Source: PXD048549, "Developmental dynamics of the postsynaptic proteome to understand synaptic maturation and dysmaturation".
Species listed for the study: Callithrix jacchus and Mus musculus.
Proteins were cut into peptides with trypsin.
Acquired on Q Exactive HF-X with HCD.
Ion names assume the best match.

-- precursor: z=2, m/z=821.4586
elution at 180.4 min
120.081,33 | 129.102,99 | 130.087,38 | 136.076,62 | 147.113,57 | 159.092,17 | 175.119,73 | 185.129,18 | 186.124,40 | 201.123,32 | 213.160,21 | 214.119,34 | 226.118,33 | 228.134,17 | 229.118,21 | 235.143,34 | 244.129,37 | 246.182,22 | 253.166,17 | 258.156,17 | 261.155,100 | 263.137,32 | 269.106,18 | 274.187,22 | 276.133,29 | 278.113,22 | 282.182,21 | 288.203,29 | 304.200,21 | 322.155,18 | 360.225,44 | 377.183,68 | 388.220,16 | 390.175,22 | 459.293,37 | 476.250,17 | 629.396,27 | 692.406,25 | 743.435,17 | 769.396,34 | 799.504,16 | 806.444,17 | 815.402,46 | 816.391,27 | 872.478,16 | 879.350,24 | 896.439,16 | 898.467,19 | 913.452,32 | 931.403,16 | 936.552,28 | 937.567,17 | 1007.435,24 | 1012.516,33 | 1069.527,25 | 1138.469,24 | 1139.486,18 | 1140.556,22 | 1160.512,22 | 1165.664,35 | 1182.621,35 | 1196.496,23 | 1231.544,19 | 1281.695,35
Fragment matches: -
Top candidate: no peptide assigned
Measured neutral mass: 1640.903 Da